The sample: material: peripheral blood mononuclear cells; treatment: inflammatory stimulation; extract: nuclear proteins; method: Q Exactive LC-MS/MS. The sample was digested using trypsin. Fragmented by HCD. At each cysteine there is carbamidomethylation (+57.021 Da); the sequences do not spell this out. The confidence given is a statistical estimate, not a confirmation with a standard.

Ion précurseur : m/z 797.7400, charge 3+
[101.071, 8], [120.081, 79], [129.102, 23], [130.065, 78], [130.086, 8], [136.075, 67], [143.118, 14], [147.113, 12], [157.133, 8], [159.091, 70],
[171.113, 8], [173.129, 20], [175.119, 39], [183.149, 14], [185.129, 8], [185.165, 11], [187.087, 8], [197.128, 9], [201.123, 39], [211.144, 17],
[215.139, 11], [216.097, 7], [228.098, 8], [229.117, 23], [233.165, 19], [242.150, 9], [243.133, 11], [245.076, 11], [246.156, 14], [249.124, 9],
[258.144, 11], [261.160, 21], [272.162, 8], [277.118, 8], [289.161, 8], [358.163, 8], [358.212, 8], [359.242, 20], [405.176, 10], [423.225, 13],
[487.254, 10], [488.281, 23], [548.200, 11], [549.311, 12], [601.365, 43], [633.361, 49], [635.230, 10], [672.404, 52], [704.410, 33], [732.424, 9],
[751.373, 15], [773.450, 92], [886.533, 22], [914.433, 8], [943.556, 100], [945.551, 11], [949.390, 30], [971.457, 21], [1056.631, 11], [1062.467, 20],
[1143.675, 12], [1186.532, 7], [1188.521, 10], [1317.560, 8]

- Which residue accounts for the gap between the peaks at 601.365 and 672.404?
  The observed gap, 71.039, agrees with the residue mass of alanine (A), 71.037.

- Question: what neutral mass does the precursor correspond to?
  The m/z less the proton mass (1.00728), all multiplied by 3, is 2390.198 Da.

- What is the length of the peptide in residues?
  22 residues in total.

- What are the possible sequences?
  [Gln->pyro-Glu]-QSAYDSKADIWSLGITAIELAR, 90%

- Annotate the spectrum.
  m/z 101.07: imm. Q
m/z 136.08: imm. Y
m/z 143.12: int LG-CO
m/z 157.13: int AI-CO
m/z 159.09: imm. W
m/z 171.11: int LG
m/z 173.13: int SL-CO
m/z 175.12: y(1)
m/z 185.13: int AI
m/z 197.13: int IT-H2O
m/z 201.12: int SL
m/z 215.14: int IT
m/z 229.12: int DI
m/z 243.13: int IE
m/z 246.16: y(2)
m/z 258.14: int SLG
m/z 272.16: int GIT
m/z 359.24: y(3)
m/z 488.28: y(4)
m/z 548.20: b(5)
m/z 601.37: y(5)
m/z 635.23: b(6)
m/z 672.40: y(6)
m/z 773.45: y(7)
m/z 886.53: y(8)
m/z 943.56: y(9)
m/z 949.39: b(9)
m/z 1056.63: y(10)
m/z 1062.47: b(10)
m/z 1143.68: y(11)
m/z 1317.56: b(12)-H2O

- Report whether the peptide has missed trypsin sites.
  1, namely after K7.

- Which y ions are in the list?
  y1, y2, y3, y4, y5, y6, y7, y8, y9, y10 and y11.

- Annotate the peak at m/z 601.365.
  That's y(5) at m/z 601.365, in other words the last 5 residues (IELAR), charge 1+.